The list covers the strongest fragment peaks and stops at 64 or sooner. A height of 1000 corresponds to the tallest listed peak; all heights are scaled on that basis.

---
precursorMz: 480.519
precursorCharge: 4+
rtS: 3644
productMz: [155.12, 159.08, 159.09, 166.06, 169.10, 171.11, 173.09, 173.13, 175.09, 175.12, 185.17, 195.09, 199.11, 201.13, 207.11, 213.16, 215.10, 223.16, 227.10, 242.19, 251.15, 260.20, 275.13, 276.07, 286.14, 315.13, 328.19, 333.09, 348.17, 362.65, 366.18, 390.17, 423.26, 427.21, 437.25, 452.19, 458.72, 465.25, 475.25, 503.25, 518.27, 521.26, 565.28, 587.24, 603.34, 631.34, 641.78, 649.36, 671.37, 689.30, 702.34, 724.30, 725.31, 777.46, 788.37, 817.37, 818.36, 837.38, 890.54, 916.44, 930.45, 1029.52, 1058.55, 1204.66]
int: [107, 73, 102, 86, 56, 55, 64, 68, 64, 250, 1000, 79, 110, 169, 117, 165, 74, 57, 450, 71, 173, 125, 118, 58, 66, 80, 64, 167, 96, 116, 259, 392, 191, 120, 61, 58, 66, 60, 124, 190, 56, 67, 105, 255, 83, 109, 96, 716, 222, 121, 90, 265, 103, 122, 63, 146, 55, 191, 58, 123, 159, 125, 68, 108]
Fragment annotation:
y2 +LK 260.20
y3 +Y 423.26
y5 +PE 649.36
y6 +K 777.46
y7 +L 890.54
y10 +GEQ 1204.66
y11^2+ +H 671.37
b2 +LV 213.16
b3 +D 328.19
b9 1029.52
y2-H2O 242.19
y5-H2O 631.34
a2 185.17
int GEQ 315.13
int DLH 366.18
int PEY 390.17
int HGEQ 452.19
int VDLH 465.25
int KPEY 518.27
Putative peptide: LVDLHHGEQLKPEYLK (very strong, 99%)
PTMs: none
Calculated mass: 1918.0312 Da
Cleavages seen: 9 of 15
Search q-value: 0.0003
Protein: Glutathione S-transferase delta (GST delta, Q60GK5)
Organism: Bombyx mori
Measured neutral mass: 1918.047 Da
Residues whose order the peaks leave open: L1-V2, L4-H5, G7-Q9, P12-E13, L15-K16

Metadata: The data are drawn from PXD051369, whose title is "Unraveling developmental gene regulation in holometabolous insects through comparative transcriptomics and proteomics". Organism(s): Bombyx mori. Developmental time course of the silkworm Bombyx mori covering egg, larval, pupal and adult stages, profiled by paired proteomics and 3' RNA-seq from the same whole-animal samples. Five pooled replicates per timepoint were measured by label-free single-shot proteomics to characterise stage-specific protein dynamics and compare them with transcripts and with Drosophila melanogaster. Conditions of this sample: material: whole animal; time: egg, freshly laid (white); stage: egg. Peptides were produced with trypsin as the protease. Measured on Orbitrap Exploris 480 (HCD).